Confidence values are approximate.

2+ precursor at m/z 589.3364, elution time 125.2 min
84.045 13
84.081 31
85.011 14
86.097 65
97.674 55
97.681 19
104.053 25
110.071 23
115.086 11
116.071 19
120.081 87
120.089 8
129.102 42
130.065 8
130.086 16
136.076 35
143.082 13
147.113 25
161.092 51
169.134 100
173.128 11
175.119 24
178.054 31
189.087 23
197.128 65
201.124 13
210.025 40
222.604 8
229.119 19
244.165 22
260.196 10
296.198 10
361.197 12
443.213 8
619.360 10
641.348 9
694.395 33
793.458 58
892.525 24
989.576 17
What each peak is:
| m/z | ion |
|---|---|
| 147.113 | y1 +K |
| 260.196 | y2 +I |
| 694.395 | y5 +WTF |
| 793.458 | y6 +V |
| 892.525 | y7 +V |
| 989.576 | y8 +P |
| 189.087 | b2 +TS |
| 129.102 | y1-18 |
| 130.086 | y1-17 |
| 161.092 | a2 |
| 296.198 | int PVV |
| 84.081 | K-17 immonium |
| 86.097 | L/I immonium |
| 120.081 | F immonium |
Match: TSPVVWTFIK
Estimated confidence: 0.99
Alternative assignments: none
Modifications: none
Calculated monoisotopic mass: 1176.6543 Da
Precursor mass error: +3.4 ppm
Intensity explained: 45%
Backbone bonds with an ion: 6 of 9
Neutral mass: 1176.658 Da
Stretches of unproven order: T1-S2, W6-F8

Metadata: Organisms in this study: Leishmania tarentolae and Trypanosoma cruzi cruzi. Proteolytic enzyme: trypsin. The measurements used Q Exactive as the mass spectrometer and HCD for fragmentation.